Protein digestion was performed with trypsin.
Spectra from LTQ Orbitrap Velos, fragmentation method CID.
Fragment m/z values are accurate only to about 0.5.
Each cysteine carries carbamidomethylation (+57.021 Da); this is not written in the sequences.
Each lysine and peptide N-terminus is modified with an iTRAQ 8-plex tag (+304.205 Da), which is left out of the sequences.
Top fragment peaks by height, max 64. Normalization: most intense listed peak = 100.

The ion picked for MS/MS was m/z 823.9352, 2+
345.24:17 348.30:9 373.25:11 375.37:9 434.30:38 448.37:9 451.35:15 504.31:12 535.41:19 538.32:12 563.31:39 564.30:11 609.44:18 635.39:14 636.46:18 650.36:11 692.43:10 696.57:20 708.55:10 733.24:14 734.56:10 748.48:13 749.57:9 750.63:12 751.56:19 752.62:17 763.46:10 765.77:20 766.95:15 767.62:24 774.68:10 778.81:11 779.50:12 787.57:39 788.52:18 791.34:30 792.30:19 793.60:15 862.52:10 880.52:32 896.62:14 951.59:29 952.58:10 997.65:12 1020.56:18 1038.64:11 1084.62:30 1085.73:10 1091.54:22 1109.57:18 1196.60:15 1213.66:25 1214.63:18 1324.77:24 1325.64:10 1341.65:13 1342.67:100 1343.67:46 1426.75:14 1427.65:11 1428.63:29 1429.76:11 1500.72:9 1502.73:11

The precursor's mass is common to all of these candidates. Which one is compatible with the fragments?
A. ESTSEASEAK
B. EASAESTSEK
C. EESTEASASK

Best fit: C
Totals of matched b and y ions: 5 for A, 5 for B and 19 for C.

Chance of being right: 0.99
Fragment annotation: b1 = 434.30, y1 = 451.35, a2 = 535.41, y2 = 538.32, b2 = 563.31, b2 isotope = 564.30, y3 = 609.44, b3 = 650.36, y4 = 696.57, b4 = 751.56, y5 = 767.62, b5-H2O = 862.52, b5 = 880.52, y6 = 896.62, b6 = 951.59, b6 isotope = 952.58, y7 = 997.65, b7-H2O = 1020.56, b7 = 1038.64, y8 = 1084.62, y8 isotope = 1085.73, b8-H2O = 1091.54, b8 = 1109.57, b9 = 1196.60, y9 = 1213.66, y9 isotope = 1214.63